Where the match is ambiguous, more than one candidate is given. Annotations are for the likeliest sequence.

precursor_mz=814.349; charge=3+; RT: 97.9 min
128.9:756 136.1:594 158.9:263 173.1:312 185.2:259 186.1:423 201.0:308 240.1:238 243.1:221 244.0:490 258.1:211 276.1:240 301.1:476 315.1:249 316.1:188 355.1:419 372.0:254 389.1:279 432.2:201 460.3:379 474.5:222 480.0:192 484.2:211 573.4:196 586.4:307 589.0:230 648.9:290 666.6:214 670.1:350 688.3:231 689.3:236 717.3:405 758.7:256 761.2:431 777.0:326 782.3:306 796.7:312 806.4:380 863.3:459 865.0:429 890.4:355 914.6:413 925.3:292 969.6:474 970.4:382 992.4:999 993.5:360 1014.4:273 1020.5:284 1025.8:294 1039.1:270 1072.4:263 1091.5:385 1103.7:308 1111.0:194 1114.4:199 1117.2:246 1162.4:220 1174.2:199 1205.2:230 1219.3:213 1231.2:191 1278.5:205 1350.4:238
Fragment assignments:
- 276.1: y(2) +EK
- 389.1: y(3) +L
- 460.3: y(4) +A
- 689.3: y(6) +TQ
- 863.3: y(8) +CA
- 992.4: y(9) +E
- 1091.5: y(10) +V
- 1162.4: y(11) +A
- 186.1: b(2) +NA
- 301.1: b(3) +D
- 432.2: b(4) +M
- 1350.4: b(12)
- 258.1: y(2)-H2O
- 666.6: b(12)-H2O²⁺
- 993.5: y(9) isotope
Potential peptides:
1. NADMSEEMQQDAVECATQALEK - 99%
Modifications: none | Elemental formula: C96H157N27O41S3 | Calculated mass: 2440.0192 Da | Matched intensity: 26% | Neutral mass: 2440.025 Da | Order not shown by the fragments: N1-A2, S5-D11, C15-A16, T17-Q18, E21-K22

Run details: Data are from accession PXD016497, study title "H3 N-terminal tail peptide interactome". The sample was obtained from Xenopus laevis. Experimental condition: material: egg extract; extract: biotinylated H3.3 N-terminal tail peptide pull-down, streptavidin beads. The enzyme used for digestion was trypsin. Which instrument and fragmentation? Orbitrap Fusion and HCD. The fragment scans are low resolution (about ±0.5 m/z).